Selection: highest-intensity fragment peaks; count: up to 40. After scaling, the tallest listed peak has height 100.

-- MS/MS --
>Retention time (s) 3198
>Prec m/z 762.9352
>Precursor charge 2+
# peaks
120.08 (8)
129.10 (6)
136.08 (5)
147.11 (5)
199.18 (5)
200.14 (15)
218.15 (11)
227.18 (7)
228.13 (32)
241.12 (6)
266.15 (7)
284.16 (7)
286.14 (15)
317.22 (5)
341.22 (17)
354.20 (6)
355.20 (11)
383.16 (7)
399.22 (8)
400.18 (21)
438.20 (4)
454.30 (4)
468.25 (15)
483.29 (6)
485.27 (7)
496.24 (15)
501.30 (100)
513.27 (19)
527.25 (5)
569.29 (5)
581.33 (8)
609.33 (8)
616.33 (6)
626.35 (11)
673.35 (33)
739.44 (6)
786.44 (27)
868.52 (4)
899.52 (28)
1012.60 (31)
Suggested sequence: GDINILLIGDPSVAK (near certain)
Chemical formula: C68H117N17O22 | Explained intensity: 88% | Cleavages seen: 11 of 14 | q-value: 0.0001
Peak annotations:
147.11,y1
218.15,y2
317.22,y3
501.30,y5
616.33,y6
673.35,y7
786.44,y8
899.52,y9
1012.60,y10
286.14,b3
400.18,b4
513.27,b5
626.35,b6
739.44,b7
129.10,y1-H2O
200.14,y2-H2O
483.29,y5-H2O
383.16,b4-NH3
496.24,b5-NH3
609.33,b6-NH3
485.27,a5
199.18,int. IL-CO
227.18,int. IL
228.13,int. IN
266.15,int. PSV-H2O
284.16,int. PSV
341.22,int. INI
355.20,int. PSVA
399.22,int. LIGD
454.30,int. INIL

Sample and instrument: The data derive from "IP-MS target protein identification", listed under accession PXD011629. Proteins were cut into peptides with trypsin. MS2 fragmentation method: HCD.